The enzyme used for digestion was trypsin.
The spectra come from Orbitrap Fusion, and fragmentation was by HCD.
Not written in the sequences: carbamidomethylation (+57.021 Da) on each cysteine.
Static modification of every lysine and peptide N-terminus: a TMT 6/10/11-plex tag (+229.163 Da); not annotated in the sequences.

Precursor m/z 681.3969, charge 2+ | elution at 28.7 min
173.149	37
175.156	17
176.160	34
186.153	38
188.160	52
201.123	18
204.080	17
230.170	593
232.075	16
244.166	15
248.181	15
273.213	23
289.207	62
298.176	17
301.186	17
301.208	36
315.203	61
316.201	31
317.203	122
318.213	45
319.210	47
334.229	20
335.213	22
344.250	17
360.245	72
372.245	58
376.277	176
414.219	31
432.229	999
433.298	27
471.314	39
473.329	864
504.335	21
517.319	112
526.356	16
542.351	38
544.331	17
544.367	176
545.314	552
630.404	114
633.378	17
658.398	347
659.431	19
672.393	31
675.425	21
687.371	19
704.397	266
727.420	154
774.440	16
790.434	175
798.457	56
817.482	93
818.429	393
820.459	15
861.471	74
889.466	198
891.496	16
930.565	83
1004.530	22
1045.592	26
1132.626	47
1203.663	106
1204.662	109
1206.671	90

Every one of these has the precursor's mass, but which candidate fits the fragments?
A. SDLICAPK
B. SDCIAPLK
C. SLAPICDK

A, sequence SDLICAPK. Counting the matched b and y ions gives 13 for A, 5 for B and 4 for C.

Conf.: confident, 99%
Peak labels: y1 +K (376.277) | y2 +P (473.329) | y3 +A (544.367) | y4 +C (704.397) | y5 +I (817.482) | y6 +L (930.565) | y7 +D (1045.592) | b1 +S (317.203) | b2 +D (432.229) | b3 +L (545.314) | b4 +I (658.398) | b5 +C (818.429) | b6 +A (889.466) | y3-H2O (526.356) | y4-NH3 (687.371) | b2-H2O (414.219) | a1 (289.207) | a3 (517.319) | a4 (630.404) | a5 (790.434) | a6 (861.471) | precursor-H2O^2 (672.393) | int(CA-CO) (204.080) | int(CA) (232.075) | whole tag (230.170)